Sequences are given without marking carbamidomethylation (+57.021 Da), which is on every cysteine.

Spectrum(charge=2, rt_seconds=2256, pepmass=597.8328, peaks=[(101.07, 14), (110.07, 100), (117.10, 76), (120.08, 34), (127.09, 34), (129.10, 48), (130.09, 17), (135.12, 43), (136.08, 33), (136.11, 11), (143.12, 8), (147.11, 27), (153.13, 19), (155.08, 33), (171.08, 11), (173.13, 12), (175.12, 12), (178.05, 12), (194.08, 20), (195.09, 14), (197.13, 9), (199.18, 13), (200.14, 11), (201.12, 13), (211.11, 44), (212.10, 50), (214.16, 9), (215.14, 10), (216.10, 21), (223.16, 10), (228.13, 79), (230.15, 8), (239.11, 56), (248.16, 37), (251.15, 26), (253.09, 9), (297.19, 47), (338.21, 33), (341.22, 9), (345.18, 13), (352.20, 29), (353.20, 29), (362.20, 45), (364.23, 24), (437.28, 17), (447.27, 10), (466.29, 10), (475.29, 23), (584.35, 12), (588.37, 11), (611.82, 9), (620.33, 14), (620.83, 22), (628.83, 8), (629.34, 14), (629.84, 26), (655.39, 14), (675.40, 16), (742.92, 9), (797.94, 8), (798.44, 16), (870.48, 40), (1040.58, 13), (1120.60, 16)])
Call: GPGLSQAFVGQK(+6.02) (very high)
PTMs: a heavy SILAC label on K12
Formula: C47[13C]6H85N15O16
Calculated mass: 1193.6500 Da
Mass error: +0.9 ppm
Backbone bonds with an ion: 8 of 11
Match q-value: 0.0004
Protein: Filamin-C (Flnc, Q8VHX6)
Precursor neutral mass: 1193.651 Da
Stretches of unproven order: G1-P2, S5-Q6, G10-Q11
Identified fragments: 212.10 b3, 135.12 y1-H2O, 870.48 y8, 127.09 a2, 120.08 immonium F, 155.08 b2, 338.21 y3, 153.13 y1, 437.28 y4, 1120.60 y11-NH3, 101.07 immonium Q, 655.39 y6, 1040.58 y10, 584.35 y5, 136.11 y1-NH3

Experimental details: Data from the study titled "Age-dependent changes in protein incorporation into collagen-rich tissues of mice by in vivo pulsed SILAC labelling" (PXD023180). The sample material stems from Mus musculus. Experimental condition: treatment: pulsed SILAC heavy lysine diet. Digest: trypsin. Note that fragmentation was by HCD.